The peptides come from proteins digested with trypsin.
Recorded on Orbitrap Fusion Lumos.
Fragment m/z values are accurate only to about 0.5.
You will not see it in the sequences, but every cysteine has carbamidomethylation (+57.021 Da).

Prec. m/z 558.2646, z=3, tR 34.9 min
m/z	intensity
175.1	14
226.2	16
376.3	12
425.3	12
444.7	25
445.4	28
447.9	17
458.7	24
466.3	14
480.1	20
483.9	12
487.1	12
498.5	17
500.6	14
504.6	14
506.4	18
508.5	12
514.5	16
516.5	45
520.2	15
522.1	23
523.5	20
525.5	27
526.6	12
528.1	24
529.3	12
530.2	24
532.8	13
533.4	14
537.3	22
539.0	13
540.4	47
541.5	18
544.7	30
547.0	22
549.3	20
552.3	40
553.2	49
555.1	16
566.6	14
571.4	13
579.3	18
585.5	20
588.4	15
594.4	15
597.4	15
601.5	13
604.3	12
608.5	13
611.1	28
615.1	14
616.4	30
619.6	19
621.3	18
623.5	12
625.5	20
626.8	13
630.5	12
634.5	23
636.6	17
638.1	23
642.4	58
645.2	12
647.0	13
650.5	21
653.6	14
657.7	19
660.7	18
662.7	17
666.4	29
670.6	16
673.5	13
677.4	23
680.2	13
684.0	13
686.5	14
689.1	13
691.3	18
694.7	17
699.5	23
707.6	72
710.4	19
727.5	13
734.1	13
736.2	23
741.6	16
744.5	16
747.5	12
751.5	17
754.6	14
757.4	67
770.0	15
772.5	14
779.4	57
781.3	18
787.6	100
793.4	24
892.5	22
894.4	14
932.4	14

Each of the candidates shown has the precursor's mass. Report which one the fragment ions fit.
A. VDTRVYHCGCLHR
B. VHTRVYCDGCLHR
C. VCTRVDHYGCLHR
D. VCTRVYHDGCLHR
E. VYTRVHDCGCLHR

D: VCTRVYHDGCLHR. Matched b and y ions: 10 for A, 10 for B, 10 for C, 15 for D and 10 for E.

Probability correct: 99%
Fragment ions: y12++ (787.6), y11++ (707.6), y6 (757.4), y5 (642.4), b6 (779.4), b8++ (516.5), parent-H2O+++ (552.3), b5 (616.4), y7++ (447.9), y7 (894.4), y1 (175.1), y3 (425.3)